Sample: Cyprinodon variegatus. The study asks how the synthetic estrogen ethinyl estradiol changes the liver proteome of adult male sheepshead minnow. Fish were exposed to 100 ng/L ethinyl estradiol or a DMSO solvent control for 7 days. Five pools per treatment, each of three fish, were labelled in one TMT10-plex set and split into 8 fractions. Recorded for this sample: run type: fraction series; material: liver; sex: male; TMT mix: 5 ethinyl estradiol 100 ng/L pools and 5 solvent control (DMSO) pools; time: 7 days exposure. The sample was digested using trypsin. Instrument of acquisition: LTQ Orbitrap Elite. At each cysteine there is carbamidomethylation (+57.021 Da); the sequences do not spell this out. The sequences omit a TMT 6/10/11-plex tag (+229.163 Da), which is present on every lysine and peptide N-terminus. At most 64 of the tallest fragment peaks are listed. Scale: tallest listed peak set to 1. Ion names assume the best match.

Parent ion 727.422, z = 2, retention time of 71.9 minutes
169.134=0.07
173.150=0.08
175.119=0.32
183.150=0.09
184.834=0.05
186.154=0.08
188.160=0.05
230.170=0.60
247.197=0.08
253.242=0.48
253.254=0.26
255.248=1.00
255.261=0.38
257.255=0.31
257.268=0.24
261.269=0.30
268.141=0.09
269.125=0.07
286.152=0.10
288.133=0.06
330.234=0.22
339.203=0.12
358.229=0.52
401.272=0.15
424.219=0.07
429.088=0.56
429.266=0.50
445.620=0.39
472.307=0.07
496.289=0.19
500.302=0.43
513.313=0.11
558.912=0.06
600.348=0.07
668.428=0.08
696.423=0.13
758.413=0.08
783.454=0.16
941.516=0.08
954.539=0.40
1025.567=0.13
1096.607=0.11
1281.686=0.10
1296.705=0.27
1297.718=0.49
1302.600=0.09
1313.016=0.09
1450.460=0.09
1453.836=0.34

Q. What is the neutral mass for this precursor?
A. Computed: 1452.829 Da. Method: (m/z − 1.00728) × 2.

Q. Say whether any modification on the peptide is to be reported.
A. No, there is none to report.

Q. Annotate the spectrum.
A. {"y1": 175.119, "y4": 513.313, "y5": 600.348, "y7": 758.413, "y9": 954.539, "y10": 1025.567, "y11": 1096.607, "b1": 358.229, "b2": 429.266, "b3": 500.302, "b5": 696.423, "b6": 783.454, "b8": 941.516, "y2-NH3": 286.152, "y4-NH3": 496.289, "a1": 330.234, "a2": 401.272, "a3": 472.307, "a5": 668.428, "parent": 1453.836, "int. PLQ": 339.203, "cleaved tag": 230.170}

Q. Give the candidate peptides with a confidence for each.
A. QAAPVSASPLQR
Reliability: 0.99

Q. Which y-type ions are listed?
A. y1, y4, y5, y7, y9, y10 and y11.

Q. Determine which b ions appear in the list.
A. b1, b2, b3, b5, b6 and b8.

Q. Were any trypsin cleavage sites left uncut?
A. It has none.